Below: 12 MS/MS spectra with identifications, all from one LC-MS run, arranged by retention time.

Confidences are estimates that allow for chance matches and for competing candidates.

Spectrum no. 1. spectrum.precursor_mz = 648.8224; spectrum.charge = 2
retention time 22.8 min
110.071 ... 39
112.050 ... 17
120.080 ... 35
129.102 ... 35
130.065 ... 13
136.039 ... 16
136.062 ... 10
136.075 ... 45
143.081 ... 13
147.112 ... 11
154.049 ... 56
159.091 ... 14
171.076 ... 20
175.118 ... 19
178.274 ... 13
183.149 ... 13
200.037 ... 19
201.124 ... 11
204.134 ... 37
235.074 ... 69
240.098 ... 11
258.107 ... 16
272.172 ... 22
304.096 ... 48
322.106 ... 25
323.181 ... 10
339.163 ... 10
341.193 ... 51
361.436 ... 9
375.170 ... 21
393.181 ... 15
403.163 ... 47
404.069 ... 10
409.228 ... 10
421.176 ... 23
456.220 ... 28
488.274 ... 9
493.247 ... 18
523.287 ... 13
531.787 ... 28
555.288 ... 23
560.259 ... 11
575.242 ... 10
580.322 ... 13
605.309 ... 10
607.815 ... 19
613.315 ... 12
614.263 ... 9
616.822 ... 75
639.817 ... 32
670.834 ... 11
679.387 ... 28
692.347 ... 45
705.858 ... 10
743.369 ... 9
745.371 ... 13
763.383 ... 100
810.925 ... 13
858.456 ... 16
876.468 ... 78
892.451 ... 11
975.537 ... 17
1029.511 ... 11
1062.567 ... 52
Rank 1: SM(ox)SVIAHVDHGK
Certainty: 99%
Could also be: none
Precursor error: +0.8 ppm; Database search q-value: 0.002
Peak assignments:
| m/z | ion |
|---|---|
| 110.071 | immonium H |
| 129.102 | y1-H2O |
| 147.112 | y1 |
| 171.076 | b2-CH4SO |
| 204.134 | y2 |
| 235.074 | b2 |
| 258.107 | b3-CH4SO |
| 304.096 | b3-H2O |
| 322.106 | b3 |
| 323.181 | y3-H2O |
| 341.193 | y3 |
| 393.181 | a4 |
| 403.163 | b4-H2O |
| 421.176 | b4 |
| 456.220 | y4 |
| 488.274 | y9^2 |
| 531.787 | y10^2 |
| 555.288 | y5 |
| 605.309 | y11^2 |
| 616.822 | parent-CH4SO^2 |
| 639.817 | parent-H2O^2 |
| 692.347 | y6 |
| 745.371 | y7-H2O |
| 763.383 | y7 |
| 858.456 | y8-H2O |
| 876.468 | y8 |
| 892.451 | b9-CH4SO |
| 975.537 | y9 |
| 1029.511 | b10-CH4SO |
| 1062.567 | y10 |

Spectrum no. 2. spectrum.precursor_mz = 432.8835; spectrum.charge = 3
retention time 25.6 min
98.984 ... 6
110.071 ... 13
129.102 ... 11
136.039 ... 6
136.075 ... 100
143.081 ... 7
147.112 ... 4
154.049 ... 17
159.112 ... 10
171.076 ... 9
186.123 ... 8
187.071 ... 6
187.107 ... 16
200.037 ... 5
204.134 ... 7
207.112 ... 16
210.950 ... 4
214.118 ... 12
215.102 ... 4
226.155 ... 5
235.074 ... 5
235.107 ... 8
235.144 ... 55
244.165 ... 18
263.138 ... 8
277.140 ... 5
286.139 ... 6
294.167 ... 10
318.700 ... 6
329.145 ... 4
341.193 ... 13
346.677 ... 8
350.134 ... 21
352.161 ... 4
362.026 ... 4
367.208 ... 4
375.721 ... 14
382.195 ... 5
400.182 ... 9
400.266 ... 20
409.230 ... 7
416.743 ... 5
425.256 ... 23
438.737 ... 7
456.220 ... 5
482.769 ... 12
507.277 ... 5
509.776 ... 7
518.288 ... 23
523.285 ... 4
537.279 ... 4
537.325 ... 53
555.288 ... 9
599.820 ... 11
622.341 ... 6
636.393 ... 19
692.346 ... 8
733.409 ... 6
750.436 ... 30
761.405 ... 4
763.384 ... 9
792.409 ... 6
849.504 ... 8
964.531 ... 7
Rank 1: SM(ox)SVIAHVDHGK
Certainty: 90%
Could also be: none
Precursor error: -0.4 ppm; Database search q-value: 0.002
Peak assignments:
| m/z | ion |
|---|---|
| 110.071 | immonium H |
| 129.102 | y1-H2O |
| 147.112 | y1 |
| 171.076 | b2-CH4SO |
| 186.123 | y2-H2O |
| 187.107 | y2-NH3 |
| 204.134 | y2 |
| 235.074 | b2 |
| 341.193 | y3 |
| 346.677 | y6^2 |
| 382.195 | y7^2 |
| 438.737 | y8^2 |
| 456.220 | y4 |
| 537.279 | y5-H2O |
| 555.288 | y5 |
| 692.346 | y6 |
| 763.384 | y7 |

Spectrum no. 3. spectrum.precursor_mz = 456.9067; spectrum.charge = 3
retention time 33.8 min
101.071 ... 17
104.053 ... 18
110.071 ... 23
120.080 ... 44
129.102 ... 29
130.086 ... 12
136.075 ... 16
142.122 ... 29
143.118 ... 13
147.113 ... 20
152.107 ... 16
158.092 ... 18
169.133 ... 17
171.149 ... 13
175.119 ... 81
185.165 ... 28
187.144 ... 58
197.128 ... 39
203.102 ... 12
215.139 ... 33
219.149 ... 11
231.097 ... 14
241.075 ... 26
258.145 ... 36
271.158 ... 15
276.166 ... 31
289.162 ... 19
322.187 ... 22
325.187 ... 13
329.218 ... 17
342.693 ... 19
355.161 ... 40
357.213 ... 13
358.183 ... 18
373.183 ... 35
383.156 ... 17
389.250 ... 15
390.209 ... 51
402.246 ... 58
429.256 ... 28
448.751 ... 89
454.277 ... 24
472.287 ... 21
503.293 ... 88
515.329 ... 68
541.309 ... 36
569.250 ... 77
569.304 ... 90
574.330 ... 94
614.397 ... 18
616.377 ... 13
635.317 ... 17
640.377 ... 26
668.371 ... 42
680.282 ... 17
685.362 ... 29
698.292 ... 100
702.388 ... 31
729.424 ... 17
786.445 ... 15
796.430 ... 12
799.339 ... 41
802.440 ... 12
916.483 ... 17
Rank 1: VICHNGEINTLR
Certainty: 99%
Could also be: none
Precursor error: +0.2 ppm; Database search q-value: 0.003
Peak assignments:
| m/z | ion |
|---|---|
| 110.071 | immonium H |
| 158.092 | y1-NH3 |
| 175.119 | y1 |
| 185.165 | a2 |
| 389.250 | y3 |
| 503.293 | y4 |
| 616.377 | y5 |
| 635.317 | y11^2 |
| 802.440 | y7 |
| 916.483 | y8 |

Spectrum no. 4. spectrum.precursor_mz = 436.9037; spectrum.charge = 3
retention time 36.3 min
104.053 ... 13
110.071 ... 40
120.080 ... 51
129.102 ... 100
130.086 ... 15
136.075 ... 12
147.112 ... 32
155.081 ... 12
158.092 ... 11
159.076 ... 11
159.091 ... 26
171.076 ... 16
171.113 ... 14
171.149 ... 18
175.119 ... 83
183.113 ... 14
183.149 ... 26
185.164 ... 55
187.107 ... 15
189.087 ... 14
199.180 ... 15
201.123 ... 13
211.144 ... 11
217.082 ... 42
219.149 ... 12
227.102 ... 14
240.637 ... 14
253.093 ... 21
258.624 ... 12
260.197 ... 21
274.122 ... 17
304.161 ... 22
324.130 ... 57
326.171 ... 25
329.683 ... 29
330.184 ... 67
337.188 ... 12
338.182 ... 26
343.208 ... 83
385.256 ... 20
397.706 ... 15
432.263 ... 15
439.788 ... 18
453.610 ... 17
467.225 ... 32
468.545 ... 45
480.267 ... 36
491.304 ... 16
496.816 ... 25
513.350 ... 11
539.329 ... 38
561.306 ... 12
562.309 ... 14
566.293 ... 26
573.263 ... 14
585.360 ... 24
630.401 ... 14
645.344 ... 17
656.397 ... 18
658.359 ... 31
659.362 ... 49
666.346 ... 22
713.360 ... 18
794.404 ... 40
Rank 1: KVACIGAWHPAR
Certainty: 90%
Could also be: none
Precursor error: -2.2 ppm; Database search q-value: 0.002
Peak assignments:
| m/z | ion |
|---|---|
| 110.071 | immonium H |
| 158.092 | y1-NH3 |
| 159.091 | immonium W |
| 175.119 | y1 |
| 211.144 | b2-NH3 |
| 240.637 | y4^2 |
| 274.122 | VAC internal |
| 343.208 | y3 |
| 397.706 | y7^2 |
| 480.267 | y4 |
| 666.346 | y5 |
| 794.404 | y7 |

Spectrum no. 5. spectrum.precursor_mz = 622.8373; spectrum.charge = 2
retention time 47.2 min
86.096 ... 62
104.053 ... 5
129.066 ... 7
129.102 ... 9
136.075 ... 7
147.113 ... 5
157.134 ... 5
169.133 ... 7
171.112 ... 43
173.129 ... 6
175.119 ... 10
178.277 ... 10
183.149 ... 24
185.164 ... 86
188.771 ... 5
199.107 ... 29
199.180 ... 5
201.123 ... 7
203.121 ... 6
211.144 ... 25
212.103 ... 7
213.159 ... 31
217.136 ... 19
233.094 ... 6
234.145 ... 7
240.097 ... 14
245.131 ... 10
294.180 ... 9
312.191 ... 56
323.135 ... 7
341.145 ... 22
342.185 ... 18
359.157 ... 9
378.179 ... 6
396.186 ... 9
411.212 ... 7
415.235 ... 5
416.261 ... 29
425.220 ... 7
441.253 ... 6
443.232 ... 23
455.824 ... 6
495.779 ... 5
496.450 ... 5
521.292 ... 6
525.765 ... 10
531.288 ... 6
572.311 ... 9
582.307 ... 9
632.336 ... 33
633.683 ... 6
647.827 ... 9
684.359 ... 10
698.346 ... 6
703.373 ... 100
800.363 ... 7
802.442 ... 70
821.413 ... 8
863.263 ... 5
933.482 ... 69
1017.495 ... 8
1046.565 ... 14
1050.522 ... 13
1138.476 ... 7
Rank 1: TPIMVATDVAAR
Certainty: 99%
Could also be: none
Precursor error: +0.5 ppm; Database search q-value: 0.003
Peak assignments:
| m/z | ion |
|---|---|
| 86.096 | immonium L/I |
| 104.053 | immonium M |
| 171.112 | a2 |
| 175.119 | y1 |
| 183.149 | PI-CO internal |
| 199.107 | b2 |
| 211.144 | PI internal |
| 217.136 | IM-CO internal |
| 245.131 | IM internal |
| 294.180 | b3-H2O |
| 312.191 | b3 |
| 342.185 | PIM internal |
| 415.235 | a4 |
| 416.261 | y4 |
| 425.220 | b4-H2O |
| 441.253 | PIMV internal |
| 443.232 | b4 |
| 531.288 | y5 |
| 572.311 | y11^2 |
| 632.336 | y6 |
| 703.373 | y7 |
| 802.442 | y8 |
| 933.482 | y9 |
| 1046.565 | y10 |

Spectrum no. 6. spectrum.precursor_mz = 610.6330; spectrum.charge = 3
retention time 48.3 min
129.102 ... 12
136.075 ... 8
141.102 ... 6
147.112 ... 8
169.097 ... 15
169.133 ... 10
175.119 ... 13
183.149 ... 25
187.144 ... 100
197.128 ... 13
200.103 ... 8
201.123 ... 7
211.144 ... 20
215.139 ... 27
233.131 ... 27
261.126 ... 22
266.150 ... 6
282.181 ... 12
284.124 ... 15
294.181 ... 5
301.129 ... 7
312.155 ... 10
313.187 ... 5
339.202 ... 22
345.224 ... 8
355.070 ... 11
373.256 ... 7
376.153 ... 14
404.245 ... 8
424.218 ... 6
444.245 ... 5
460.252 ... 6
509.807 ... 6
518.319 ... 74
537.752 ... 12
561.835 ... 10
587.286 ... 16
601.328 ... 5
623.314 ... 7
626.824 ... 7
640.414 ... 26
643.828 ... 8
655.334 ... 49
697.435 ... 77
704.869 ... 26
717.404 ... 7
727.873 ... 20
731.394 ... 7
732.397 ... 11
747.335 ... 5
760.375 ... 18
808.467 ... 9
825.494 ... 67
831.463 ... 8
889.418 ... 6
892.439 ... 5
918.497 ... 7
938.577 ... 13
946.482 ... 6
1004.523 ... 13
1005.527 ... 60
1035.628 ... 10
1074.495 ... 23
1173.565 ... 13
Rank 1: M(ox)LDPAIVGQEHYDVAR
Certainty: 99%
Could also be: none
Precursor error: -0.3 ppm; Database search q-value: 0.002
Peak assignments:
| m/z | ion |
|---|---|
| 136.075 | immonium Y |
| 175.119 | y1 |
| 197.128 | b2-CH4SO |
| 233.131 | a2 |
| 261.126 | b2 |
| 282.181 | PAI internal |
| 284.124 | DPA internal |
| 312.155 | b3-CH4SO |
| 345.224 | y3 |
| 376.153 | b3 |
| 460.252 | y4 |
| 537.752 | y9^2 |
| 587.286 | y10^2 |
| 623.314 | y5 |
| 643.828 | y11^2 |
| 727.873 | y13^2 |
| 760.375 | y6 |
| 889.418 | y7 |
| 1074.495 | y9 |
| 1173.565 | y10 |

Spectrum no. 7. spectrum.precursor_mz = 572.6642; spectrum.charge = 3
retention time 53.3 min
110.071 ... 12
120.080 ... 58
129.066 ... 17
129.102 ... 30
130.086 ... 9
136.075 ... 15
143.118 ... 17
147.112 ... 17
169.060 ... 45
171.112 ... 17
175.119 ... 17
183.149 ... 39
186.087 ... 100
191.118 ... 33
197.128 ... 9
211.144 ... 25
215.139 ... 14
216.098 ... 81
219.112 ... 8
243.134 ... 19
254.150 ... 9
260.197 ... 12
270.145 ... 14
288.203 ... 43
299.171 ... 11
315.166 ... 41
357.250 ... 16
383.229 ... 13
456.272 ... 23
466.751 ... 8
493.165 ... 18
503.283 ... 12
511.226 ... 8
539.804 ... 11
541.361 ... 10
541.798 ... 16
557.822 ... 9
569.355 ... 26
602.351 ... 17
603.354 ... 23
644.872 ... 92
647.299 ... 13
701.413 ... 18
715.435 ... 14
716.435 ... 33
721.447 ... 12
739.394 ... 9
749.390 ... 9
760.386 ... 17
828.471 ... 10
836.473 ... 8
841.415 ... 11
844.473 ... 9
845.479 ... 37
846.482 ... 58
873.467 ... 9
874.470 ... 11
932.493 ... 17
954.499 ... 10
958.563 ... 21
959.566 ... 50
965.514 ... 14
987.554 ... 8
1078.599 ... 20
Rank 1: TNVIPIIEDARHPLK
Certainty: 99%
Could also be: none
Precursor error: -1.3 ppm; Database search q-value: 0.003
Peak assignments:
| m/z | ion |
|---|---|
| 110.071 | immonium H |
| 129.102 | y1-H2O |
| 130.086 | y1-NH3 |
| 147.112 | y1 |
| 216.098 | b2 |
| 260.197 | y2 |
| 315.166 | b3 |
| 357.250 | y3 |
| 539.804 | y9^2 |
| 644.872 | y11^2 |
| 701.413 | y12^2 |
| 721.447 | y6 |
| 836.473 | y7 |
| 965.514 | y8 |
| 1078.599 | y9 |

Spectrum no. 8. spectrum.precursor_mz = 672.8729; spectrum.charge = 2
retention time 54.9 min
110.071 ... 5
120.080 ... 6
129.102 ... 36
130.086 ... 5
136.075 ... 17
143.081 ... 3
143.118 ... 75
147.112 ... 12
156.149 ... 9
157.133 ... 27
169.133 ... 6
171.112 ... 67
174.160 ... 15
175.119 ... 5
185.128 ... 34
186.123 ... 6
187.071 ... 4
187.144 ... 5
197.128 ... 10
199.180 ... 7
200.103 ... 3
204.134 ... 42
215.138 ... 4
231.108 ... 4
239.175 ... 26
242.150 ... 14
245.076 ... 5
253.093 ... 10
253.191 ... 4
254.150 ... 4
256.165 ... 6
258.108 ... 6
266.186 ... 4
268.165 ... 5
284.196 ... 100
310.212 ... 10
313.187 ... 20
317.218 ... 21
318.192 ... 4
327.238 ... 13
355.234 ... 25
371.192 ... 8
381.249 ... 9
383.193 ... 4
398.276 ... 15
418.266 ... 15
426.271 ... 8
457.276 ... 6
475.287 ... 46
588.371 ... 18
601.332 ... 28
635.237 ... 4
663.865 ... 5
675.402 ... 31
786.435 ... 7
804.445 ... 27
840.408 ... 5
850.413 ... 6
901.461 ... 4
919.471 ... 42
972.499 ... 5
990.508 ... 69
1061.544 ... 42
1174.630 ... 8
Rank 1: GILAADESIGTIGK
Certainty: 99%
Could also be: none
Precursor error: +1.2 ppm; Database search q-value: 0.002
Peak assignments:
| m/z | ion |
|---|---|
| 129.102 | y1-H2O |
| 130.086 | y1-NH3 |
| 143.081 | AA internal |
| 143.118 | a2 |
| 147.112 | y1 |
| 157.133 | LA-CO internal |
| 171.112 | b2 |
| 185.128 | LA internal |
| 186.123 | y2-H2O |
| 187.071 | AD internal |
| 187.144 | TI-CO internal |
| 197.128 | TI-H2O internal |
| 204.134 | y2 |
| 215.138 | TI internal |
| 245.076 | DE internal |
| 256.165 | LAA internal |
| 258.108 | AAD internal |
| 266.186 | b3-H2O |
| 284.196 | b3 |
| 317.218 | y3 |
| 327.238 | a4 |
| 355.234 | b4 |
| 371.192 | LAAD internal |
| 398.276 | a5 |
| 418.266 | y4 |
| 426.271 | b5 |
| 457.276 | y5-H2O |
| 475.287 | y5 |
| 588.371 | y6 |
| 663.865 | parent-H2O^2 |
| 675.402 | y7 |
| 786.435 | y8-H2O |
| 804.445 | y8 |
| 901.461 | y9-H2O |
| 919.471 | y9 |
| 972.499 | y10-H2O |
| 990.508 | y10 |
| 1061.544 | y11 |
| 1174.630 | y12 |

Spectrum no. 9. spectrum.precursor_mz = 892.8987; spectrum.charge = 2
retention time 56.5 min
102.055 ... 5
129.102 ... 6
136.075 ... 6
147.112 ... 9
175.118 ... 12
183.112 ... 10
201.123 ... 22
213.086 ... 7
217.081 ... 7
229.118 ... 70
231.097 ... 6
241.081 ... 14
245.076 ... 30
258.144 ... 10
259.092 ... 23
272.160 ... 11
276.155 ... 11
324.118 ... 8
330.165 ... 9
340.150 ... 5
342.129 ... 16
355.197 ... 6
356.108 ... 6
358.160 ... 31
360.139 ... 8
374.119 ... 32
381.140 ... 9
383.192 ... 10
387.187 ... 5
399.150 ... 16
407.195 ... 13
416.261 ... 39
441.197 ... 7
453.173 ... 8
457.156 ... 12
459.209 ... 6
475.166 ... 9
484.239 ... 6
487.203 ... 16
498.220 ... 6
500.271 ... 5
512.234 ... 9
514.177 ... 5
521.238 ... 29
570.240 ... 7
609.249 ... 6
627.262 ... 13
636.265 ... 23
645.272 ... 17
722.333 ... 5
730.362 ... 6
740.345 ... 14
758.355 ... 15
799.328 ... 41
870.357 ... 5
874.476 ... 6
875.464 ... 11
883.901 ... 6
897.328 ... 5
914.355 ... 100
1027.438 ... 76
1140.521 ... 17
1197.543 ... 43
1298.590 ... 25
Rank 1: LDEETGLIDYDNMEK
Certainty: 99%
Could also be: none
Precursor error: +0.4 ppm; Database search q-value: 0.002
Peak assignments:
| m/z | ion |
|---|---|
| 102.055 | immonium E |
| 129.102 | y1-H2O |
| 136.075 | immonium Y |
| 147.112 | y1 |
| 201.123 | a2 |
| 213.086 | ET-H2O internal |
| 217.081 | DE-CO internal |
| 229.118 | b2 |
| 231.097 | ET internal |
| 241.081 | EE-H2O internal |
| 245.076 | DE internal |
| 258.144 | y2-H2O |
| 259.092 | EE internal |
| 272.160 | TGL internal |
| 276.155 | y2 |
| 330.165 | a3 |
| 340.150 | b3-H2O |
| 342.129 | EET-H2O internal |
| 356.108 | DEE-H2O internal |
| 358.160 | b3 |
| 360.139 | EET internal |
| 374.119 | DEE internal |
| 407.195 | y3 |
| 459.209 | a4 |
| 475.166 | DEET internal |
| 487.203 | b4 |
| 521.238 | y4 |
| 570.240 | b5-H2O |
| 627.262 | b6-H2O |
| 636.265 | y5 |
| 645.272 | b6 |
| 730.362 | a7 |
| 740.345 | b7-H2O |
| 758.355 | b7 |
| 799.328 | y6 |
| 897.328 | y7-NH3 |
| 914.355 | y7 |
| 1027.438 | y8 |
| 1140.521 | y9 |
| 1197.543 | y10 |
| 1298.590 | y11 |

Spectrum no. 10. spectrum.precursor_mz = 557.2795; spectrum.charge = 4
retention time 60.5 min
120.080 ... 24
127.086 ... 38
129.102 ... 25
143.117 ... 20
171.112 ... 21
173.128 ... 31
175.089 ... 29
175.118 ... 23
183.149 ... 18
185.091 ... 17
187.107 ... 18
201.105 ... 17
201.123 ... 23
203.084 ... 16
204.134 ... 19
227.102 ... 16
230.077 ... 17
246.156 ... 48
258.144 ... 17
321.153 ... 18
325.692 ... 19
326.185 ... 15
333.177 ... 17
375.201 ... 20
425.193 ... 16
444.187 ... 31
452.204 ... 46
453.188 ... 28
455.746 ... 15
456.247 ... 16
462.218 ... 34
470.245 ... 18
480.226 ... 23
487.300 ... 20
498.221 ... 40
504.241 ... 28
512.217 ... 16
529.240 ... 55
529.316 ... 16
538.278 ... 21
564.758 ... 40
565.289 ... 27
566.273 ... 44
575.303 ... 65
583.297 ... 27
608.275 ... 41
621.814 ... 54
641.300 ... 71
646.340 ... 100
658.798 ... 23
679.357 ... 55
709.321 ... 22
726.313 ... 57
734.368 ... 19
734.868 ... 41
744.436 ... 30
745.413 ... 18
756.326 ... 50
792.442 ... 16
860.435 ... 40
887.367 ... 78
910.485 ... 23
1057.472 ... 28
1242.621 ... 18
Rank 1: QFGHIILTTSAGIMDHEEAR
Certainty: 99%
Could also be: none
Precursor error: -0.5 ppm; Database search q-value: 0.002
Peak assignments:
| m/z | ion |
|---|---|
| 120.080 | immonium F |
| 143.117 | GI-CO internal |
| 171.112 | GI internal |
| 175.118 | y1 |
| 246.156 | y2 |
| 321.153 | y5^2 |
| 375.201 | y3 |
| 444.187 | y7^2 |
| 452.204 | b4-H2O |
| 453.188 | b4-NH3 |
| 504.241 | y4 |
| 529.240 | y9^2 |
| 564.758 | y10^2 |
| 565.289 | b5-H2O |
| 566.273 | b5-NH3 |
| 583.297 | b5 |
| 608.275 | y11^2 |
| 641.300 | y5 |
| 658.798 | y12^2 |
| 679.357 | b6-NH3 |
| 709.321 | y13^2 |
| 756.326 | y6 |
| 792.442 | b7-NH3 |
| 887.367 | y7 |
| 1057.472 | y9 |

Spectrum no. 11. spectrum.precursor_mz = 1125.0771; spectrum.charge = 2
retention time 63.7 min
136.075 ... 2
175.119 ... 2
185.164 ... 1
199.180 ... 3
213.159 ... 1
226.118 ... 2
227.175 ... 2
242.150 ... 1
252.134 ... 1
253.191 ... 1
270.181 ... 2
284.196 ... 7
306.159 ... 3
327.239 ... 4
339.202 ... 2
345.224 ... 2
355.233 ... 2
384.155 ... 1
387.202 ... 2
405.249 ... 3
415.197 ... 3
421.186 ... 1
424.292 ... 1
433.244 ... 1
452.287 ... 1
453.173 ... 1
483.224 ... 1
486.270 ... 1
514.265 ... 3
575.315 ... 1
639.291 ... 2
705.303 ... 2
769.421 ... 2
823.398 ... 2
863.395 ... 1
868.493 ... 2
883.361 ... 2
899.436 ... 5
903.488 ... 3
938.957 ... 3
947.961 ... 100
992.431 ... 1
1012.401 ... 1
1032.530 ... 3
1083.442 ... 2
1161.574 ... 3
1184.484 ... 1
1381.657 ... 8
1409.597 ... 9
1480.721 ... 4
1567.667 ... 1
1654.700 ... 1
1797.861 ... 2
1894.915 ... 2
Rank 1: LIGAPPGYVGYEEGGTLTEAVR
Certainty: 99%
Could also be: none
Precursor error: +0.9 ppm; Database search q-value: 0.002
Peak assignments:
| m/z | ion |
|---|---|
| 136.075 | immonium Y |
| 175.119 | y1 |
| 199.180 | a2 |
| 226.118 | GAP internal |
| 227.175 | b2 |
| 242.150 | IGA internal |
| 252.134 | PPG internal |
| 284.196 | b3 |
| 327.239 | a4 |
| 339.202 | IGAP internal |
| 345.224 | y3 |
| 355.233 | b4 |
| 415.197 | PPGY internal |
| 424.292 | a5 |
| 452.287 | b5 |
| 483.224 | YVGY internal |
| 514.265 | PPGYV internal |
| 575.315 | y5 |
| 769.421 | b8 |
| 868.493 | b9 |
| 899.436 | y17^2 |
| 903.488 | y9 |
| 938.957 | y18-H2O^2 |
| 947.961 | y18^2 |
| 1032.530 | y10 |
| 1161.574 | y11 |
| 1381.657 | y13 |
| 1480.721 | y14 |
| 1797.861 | y17 |
| 1894.915 | y18 |

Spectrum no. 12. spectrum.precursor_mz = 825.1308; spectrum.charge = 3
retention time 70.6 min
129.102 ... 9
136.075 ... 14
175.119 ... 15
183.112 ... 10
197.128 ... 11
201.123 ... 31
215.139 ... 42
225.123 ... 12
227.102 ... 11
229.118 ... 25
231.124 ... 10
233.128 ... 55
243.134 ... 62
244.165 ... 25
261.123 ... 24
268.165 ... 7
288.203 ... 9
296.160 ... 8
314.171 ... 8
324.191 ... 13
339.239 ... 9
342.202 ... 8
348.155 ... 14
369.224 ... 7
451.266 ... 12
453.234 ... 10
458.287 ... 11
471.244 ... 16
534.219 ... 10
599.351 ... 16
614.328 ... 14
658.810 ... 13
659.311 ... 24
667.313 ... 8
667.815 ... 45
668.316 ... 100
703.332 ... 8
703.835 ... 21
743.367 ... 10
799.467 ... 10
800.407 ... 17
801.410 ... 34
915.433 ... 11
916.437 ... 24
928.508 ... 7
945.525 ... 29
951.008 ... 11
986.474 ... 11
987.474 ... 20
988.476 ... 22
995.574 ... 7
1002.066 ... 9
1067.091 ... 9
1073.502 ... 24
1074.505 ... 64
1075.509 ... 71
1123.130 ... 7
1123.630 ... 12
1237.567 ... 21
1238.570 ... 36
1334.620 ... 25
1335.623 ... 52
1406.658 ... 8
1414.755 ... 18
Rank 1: EVIELPIKHPELFESLGVAQPK
Certainty: 90%
Could also be: none
Precursor error: +3.1 ppm; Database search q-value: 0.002
Peak assignments:
| m/z | ion |
|---|---|
| 129.102 | y1-H2O |
| 201.123 | a2 |
| 229.118 | b2 |
| 244.165 | y2 |
| 324.191 | b3-H2O |
| 342.202 | b3 |
| 453.234 | b4-H2O |
| 471.244 | b4 |
| 599.351 | y6 |
| 799.467 | y8 |
| 928.508 | y9 |
| 945.525 | y17^2 |
| 1002.066 | y18^2 |
| 1123.130 | y20^2 |
| 1123.630 | y20^2 iso1 |
| 1414.755 | y13 |

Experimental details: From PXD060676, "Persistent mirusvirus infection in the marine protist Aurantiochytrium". The study asks whether two mirusvirus-like genomic elements in the marine protist Aurantiochytrium limacinum, an episome (AurliV-1) and a chromosomal integrant (AurliV-2), are expressed and produce virions. Proteomes of cells grown in standard medium and under starvation were compared by label-free DDA and DIA LC-MS/MS to detect and quantify viral proteins. Experimental condition: organism: Aurantiochytrium limacinum; strain: ATCC MYA-1381. Proteolytic enzyme: trypsin. Measured on Orbitrap Fusion Lumos (HCD).